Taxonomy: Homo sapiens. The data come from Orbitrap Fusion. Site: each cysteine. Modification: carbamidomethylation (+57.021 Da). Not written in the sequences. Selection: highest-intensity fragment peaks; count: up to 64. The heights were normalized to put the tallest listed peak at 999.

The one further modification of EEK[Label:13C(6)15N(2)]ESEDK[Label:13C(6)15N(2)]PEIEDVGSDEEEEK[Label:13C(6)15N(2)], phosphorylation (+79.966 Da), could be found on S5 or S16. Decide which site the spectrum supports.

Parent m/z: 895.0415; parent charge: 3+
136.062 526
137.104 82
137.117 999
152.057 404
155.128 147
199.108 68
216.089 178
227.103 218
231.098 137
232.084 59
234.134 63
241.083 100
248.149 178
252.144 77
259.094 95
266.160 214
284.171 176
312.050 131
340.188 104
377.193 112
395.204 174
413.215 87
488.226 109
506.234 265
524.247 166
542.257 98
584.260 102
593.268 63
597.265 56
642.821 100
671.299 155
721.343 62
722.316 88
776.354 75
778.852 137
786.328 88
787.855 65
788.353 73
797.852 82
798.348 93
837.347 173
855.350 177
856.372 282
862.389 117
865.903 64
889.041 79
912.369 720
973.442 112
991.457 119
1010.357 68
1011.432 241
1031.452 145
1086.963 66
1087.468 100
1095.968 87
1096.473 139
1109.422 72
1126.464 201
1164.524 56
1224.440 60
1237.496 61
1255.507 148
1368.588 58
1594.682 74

The location is S16: EEK[Label:13C(6)15N(2)]ESEDK[Label:13C(6)15N(2)]PEIEDVGS[Phospho]DEEEEK[Label:13C(6)15N(2)]. The modification must be on S16, not on S5, to fit b8 at 991.457, y8 at 1010.357 and y9 at 1109.422.

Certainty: 99%
Annotation: y1 155.128; y2 284.171; y3 413.215; y4 542.257; y5 671.299; y6 786.328; y8 1010.357; y9 1109.422; y10 1224.440; b2 259.094; b3 395.204; b4 524.247; b7 855.350; b8 991.457; b13 2+ 787.855; b15 2+ 865.903; y1-H2O 137.117; y2-H2O 266.160; y8-H3PO4 912.369; y9-H3PO4 1011.432; y10-H3PO4 1126.464; y11-H3PO4 1255.507; y12-H3PO4 1368.588; y14-H3PO4 1594.682; y14-H3PO4 2+ 797.852; y18-H3PO4 2+ 1031.452; y19-H3PO4 2+ 1095.968; b2-H2O 241.083; b3-H2O 377.193; b4-H2O 506.234; b5-H2O 593.268; b6-H2O 722.316; b7-H2O 837.347; b8-H2O 973.442; b12-H2O 2+ 721.343; b13-H2O 2+ 778.852; b19-H3PO4 2+ 1086.963; a2 231.098; precursor-H3PO4 3+ 862.389; precursor-H2O 3+ 889.041; internal PE-CO 199.108; internal PE 227.103; internal DK[Label:13C(6)15N(2)] 252.144; internal PEI 340.188; internal PEIED 584.260; b13 2+ isotope 788.353; y14-H3PO4 2+ isotope 798.348; b19-H3PO4 2+ isotope 1087.468; y19-H3PO4 2+ isotope 1096.473